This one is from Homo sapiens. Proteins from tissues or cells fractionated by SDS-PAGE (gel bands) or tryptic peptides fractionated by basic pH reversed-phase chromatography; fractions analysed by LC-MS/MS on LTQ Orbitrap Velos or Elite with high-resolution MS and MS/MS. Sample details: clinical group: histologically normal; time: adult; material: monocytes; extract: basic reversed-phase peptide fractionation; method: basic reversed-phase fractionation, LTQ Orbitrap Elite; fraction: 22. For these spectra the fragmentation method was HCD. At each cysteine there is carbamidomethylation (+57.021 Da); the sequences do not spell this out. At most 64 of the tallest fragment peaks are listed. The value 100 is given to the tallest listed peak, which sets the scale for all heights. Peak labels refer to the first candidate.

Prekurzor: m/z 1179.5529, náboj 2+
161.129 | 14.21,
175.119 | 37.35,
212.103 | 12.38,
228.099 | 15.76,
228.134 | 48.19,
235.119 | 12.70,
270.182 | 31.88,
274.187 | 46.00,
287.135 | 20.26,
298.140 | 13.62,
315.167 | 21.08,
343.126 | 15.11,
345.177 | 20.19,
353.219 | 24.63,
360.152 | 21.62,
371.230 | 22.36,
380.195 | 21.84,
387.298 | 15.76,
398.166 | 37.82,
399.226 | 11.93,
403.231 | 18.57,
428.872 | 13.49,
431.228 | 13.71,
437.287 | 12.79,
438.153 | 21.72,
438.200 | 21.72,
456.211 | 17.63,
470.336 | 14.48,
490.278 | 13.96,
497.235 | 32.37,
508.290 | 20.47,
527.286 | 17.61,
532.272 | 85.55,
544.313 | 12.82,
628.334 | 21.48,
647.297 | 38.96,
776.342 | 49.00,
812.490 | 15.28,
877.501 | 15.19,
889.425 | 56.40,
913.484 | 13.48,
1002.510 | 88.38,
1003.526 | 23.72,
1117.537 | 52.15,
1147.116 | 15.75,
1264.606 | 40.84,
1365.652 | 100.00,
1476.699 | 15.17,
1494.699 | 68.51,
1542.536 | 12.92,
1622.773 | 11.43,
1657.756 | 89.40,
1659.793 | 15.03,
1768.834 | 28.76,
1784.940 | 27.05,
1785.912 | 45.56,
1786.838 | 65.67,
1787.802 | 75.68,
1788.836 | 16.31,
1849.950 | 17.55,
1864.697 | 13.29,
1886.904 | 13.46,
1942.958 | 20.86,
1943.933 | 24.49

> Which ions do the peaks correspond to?
- y1, 175.119
- y2, 274.187
- y3, 403.231
- y4, 532.272
- y5, 647.297
- y6, 776.342
- y7, 889.425
- y8, 1002.510
- y9, 1117.537
- y10, 1264.606
- y11, 1365.652
- y12, 1494.699
- y13, 1657.756
- b2, 228.134
- b3, 315.167
- b3-NH3, 298.140
- b5-NH3, 456.211
- internal-STGV, 345.177
- internal-NSTG, 360.152

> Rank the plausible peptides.
LNSTGVEYETFDILEDEEVR
Reliability: almost certain

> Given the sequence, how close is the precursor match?
The error is +0.1 ppm relative to the theoretical m/z of 1179.5528.